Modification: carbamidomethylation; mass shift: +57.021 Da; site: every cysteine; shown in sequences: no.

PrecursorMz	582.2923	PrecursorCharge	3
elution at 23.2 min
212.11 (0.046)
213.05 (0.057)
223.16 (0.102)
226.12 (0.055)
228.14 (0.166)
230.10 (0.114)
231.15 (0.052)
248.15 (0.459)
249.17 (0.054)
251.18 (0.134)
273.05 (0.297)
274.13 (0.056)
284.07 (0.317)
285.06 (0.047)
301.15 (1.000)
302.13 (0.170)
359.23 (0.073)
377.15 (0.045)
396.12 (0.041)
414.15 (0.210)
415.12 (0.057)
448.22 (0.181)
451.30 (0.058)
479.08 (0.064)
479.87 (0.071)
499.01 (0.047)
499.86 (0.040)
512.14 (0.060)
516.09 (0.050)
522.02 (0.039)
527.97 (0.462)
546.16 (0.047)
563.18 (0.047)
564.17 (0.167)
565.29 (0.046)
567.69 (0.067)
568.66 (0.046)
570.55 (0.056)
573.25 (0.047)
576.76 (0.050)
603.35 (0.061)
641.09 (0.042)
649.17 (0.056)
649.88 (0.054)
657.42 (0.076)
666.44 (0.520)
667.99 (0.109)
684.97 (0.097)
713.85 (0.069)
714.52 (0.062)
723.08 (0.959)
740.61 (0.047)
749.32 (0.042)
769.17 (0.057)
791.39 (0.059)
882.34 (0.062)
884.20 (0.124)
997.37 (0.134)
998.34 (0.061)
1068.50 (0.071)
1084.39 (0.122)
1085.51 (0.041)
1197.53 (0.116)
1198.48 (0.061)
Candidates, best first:
* YHLGANRELQDAETK (near certain)
Calculated monoisotopic mass: 1743.8540 Da | Precursor mass error: +0.6 ppm | Matched intensity: 55% | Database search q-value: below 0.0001 | Protein match: 2-oxoglutarate dehydrogenase E1 component (odhA, P23129) | Position in protein: 297-311 | Organism: Bacillus subtilis | Measured neutral mass: 1743.855 Da
Fragment ions: y2 +TK 248.15 | y3 +E 377.15 | y4 +A 448.22 | y5 +D 563.18 | y12++ 666.44 | y13++ +L 723.08 | b2 +YH 301.15 | b3 +L 414.15 | b9++ 527.97 | b12++ +QDA 684.97 | b13++ +E 749.32 | y2-H2O 230.10 | y3-H2O 359.23 | a2 273.05 | b3 13C 415.12

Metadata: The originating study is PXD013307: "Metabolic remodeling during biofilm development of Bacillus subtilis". The sample was prepared from Bacillus subtilis subsp. subtilis NCIB 3610 = ATCC 6051 = DSM 10. Sample conditions: strain: NCIB 3610; material: pellicle biofilm cells; time: 28 h. The digest was prepared with trypsin. Acquired with HCD fragmentation. Fragments were measured at unit resolution, so match them within 0.5 m/z.